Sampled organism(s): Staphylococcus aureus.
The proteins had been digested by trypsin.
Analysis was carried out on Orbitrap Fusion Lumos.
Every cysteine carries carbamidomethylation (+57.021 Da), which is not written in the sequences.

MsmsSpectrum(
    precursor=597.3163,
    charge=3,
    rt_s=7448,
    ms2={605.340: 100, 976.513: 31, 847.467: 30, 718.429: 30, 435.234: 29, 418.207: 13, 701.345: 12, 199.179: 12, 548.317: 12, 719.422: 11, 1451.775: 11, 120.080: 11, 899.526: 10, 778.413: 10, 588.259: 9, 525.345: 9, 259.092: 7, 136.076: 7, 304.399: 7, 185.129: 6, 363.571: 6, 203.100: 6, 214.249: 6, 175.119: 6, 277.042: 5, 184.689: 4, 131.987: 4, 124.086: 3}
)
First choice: TTNAEAILEELGLPYR - 0.99
Mods: none
Formula: C79H128N20O27
Error: +0.7 ppm
Bonds covered: 10 of 15
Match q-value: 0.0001
Protein match: Serine--tRNA ligase (serS, P61083)
Taxon: Staphylococcus aureus
Observed mass: 1788.927 Da
Termini: one end was not made by the enzyme
Order taken from the database: N3-A6, P14-Y15
Identified fragments: 136.076: immonium Y | 175.119: y1 | 185.129: internal AI | 203.100: b2 | 259.092: internal EE | 418.207: y3-NH3 | 435.234: y3 | 548.317: y4 | 588.259: b6 | 605.340: y5 | 701.345: b7 | 718.429: y6 | 847.467: y7 | 976.513: y8